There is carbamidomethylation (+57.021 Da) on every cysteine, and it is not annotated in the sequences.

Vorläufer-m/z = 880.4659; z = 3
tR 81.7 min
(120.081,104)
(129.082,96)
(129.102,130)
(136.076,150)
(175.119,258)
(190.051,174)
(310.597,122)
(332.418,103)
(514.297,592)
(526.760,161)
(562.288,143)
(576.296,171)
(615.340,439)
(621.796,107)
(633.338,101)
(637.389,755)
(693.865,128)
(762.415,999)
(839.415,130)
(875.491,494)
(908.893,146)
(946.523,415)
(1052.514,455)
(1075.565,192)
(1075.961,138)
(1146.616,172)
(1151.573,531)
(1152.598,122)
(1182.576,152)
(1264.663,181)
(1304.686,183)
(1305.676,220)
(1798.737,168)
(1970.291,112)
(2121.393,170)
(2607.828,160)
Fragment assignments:
* 175.119 = y1
* 514.297 = y4
* 615.340 = y5
* 762.415 = y6
* 875.491 = y7
* 946.523 = y8
* 1075.565 = y9
* 1146.616 = y10
* 1304.686 = y12
* 1052.514 = b11
* 526.760 = b11 2+
* 1151.573 = b12
* 576.296 = b12 2+
* 1264.663 = b13
* 120.081 = Imm-F
Likeliest peptide: APEFATHGVAAVLAGTAEAIFTPLER - 90%
Modified residues: none
Molecular formula: C120H187N31O36
Calculated mass: 2638.3755 Da
Precursor mass error: +0.1 ppm
Matched intensity: 60%
Cleavages seen: 12 of 25
Neutral mass: 2638.376 Da
Residues the ladder does not order: A1-A11, G15-T16, P23-E25

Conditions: The analysed material came from Homo sapiens. Recorded for this sample: material: ejaculated spermatozoa. Proteolysis: trypsin. Fragmentation was done with HCD.